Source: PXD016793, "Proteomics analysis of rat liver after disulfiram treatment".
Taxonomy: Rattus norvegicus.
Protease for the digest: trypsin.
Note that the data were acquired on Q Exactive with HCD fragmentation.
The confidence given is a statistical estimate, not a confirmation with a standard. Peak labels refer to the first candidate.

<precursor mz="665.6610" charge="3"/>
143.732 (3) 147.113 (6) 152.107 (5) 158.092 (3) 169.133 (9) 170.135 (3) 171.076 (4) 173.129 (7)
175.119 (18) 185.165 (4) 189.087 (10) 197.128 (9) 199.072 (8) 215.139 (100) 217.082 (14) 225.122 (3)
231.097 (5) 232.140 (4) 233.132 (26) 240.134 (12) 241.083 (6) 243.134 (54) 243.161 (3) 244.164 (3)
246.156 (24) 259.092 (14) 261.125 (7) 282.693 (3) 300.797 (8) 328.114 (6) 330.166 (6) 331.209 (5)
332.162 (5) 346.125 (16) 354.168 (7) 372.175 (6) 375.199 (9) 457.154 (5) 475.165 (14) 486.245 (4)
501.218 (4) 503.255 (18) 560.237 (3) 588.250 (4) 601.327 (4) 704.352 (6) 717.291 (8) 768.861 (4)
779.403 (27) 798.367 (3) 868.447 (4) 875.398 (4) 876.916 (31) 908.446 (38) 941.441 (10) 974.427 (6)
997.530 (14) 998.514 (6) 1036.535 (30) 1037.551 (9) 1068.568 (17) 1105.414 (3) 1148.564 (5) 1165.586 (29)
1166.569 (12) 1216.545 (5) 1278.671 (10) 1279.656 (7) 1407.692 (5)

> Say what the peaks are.
175.119 -> y1+ +R, 246.156 -> y2+ +A, 375.199 -> y3+ +E, 503.255 -> y4+ +Q, 779.403 -> y6+ +LY, 908.446 -> y7+ +E, 1036.535 -> y8+ +K, 1165.586 -> y9+ +E, 1278.671 -> y10+ +L, 1407.692 -> y11+ +E, 704.352 -> y11++, 876.916 -> y14++ +SEE, 941.441 -> y15++ +E, 243.134 -> b2+ +LE, 330.166 -> b3+ +S, 588.250 -> b5+ +EE, 717.291 -> b6+ +E, 1216.545 -> b10+, 875.398 -> b14++, 158.092 -> y1-NH3+, 1148.564 -> y9-NH3+, 225.122 -> b2-H2O+, 215.139 -> a2+, 189.087 -> int(ES-CO), 199.072 -> int(ES-H2O), 217.082 -> int(ES), 231.097 -> int(EE-CO), 241.083 -> int(EE-H2O), 259.092 -> int(EE), 328.114 -> int(ESE-H2O), 346.125 -> int(ESE), 354.168 -> int(EEL-H2O), 372.175 -> int(EEL), 475.165 -> int(ESEE), 501.218 -> int(EEEL)

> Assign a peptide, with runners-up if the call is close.
LESEEELEKELYQEAR (prob. 90%)

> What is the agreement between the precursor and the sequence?
Calc. m/z 665.6566, error +6.6 ppm.